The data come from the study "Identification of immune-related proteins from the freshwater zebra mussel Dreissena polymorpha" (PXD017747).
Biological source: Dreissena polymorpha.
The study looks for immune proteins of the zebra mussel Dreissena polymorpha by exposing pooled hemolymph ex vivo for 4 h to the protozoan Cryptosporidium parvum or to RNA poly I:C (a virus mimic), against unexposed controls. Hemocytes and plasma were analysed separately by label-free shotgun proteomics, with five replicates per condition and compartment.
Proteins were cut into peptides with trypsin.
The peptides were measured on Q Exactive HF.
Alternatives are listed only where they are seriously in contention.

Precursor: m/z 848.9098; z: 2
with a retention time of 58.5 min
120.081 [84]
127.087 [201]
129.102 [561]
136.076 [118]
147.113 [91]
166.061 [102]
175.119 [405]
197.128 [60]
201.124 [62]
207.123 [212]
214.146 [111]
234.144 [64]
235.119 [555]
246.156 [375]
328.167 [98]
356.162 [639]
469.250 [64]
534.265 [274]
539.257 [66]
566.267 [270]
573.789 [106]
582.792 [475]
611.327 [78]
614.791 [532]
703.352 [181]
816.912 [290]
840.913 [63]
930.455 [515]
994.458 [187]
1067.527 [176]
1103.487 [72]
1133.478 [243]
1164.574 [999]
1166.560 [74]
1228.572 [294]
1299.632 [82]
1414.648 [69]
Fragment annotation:
mz,ion
175.119,y1 +R
246.156,y2 +A
994.458,y9
566.267,y10 2+ +H
1228.572,y11 +P
614.791,y11 2+
356.162,b3 +C[Pyro-carbamidomethyl]VI
469.250,b4 +L
703.352,b6 +PH
1067.527,y10-CH4SO
534.265,y10-CH4SO 2+
1164.574,y11-CH4SO
582.792,y11-CH4SO 2+
328.167,a3
816.912,precursor-CH4SO 2+
Interpretation: C[Pyro-carbamidomethyl]VILPHM[Oxidation]GTNTVEAR
Estimated probability: 0.40
Precursor neutral mass: 1695.805 Da